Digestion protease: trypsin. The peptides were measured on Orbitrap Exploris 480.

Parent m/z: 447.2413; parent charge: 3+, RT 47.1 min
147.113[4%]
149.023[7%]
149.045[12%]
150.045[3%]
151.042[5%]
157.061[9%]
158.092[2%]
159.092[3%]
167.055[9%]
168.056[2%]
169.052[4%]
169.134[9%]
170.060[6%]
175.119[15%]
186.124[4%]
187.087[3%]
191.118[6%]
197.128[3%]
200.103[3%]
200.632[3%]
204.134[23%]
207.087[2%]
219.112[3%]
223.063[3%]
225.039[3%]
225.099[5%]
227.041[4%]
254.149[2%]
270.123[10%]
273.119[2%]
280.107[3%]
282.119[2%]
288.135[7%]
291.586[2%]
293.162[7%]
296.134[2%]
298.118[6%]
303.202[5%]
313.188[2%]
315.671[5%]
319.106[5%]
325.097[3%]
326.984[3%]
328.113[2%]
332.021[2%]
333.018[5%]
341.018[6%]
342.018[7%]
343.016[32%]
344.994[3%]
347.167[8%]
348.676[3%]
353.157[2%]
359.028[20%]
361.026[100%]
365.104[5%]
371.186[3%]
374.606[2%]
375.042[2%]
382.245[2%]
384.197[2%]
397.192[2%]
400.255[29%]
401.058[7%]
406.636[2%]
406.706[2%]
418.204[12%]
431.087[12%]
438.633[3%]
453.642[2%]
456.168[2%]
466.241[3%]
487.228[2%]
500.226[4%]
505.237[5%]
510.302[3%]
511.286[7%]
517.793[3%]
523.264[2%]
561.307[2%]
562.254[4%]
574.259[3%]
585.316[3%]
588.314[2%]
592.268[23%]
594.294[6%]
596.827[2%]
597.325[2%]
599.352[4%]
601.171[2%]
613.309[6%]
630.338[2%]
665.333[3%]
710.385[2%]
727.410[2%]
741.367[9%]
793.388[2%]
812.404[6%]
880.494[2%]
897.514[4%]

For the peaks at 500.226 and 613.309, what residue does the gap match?
Spacing 113.083 -> leucine or isoleucine (L/I), residue mass 113.084.

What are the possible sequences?
FASHGLQAQPVGK (very strong)

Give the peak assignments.
y1 (147.11); y2-H2O (186.12); a2 (191.12); y4++ (200.63); y2 (204.13); b2 (219.11); PVG internal (254.15); SHG internal (282.12); b3-H2O (288.14); ASH internal (296.13); y3 (303.20); LQA internal (313.19); ASHG internal (353.16); b7++ (371.19); y4-H2O (382.25); y4 (400.26); b8++ (406.71); b5 (500.23); y5-NH3 (511.29); y10++ (517.79); y11++ (561.31); a6 (585.32); y12-NH3++ (588.31); y12++ (596.83); y12++ isotope (597.33); y6 (599.35); b6 (613.31); y7-NH3 (710.39); y7 (727.41); b7 (741.37); b8 (812.40); y9-NH3 (880.49); y9 (897.51)

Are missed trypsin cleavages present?
No, none.

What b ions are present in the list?
b2, b5, b6, b7 and b8.

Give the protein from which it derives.
Carbamoyl phosphate synthase large chain (carB, Q04K48), residues 974 to 986.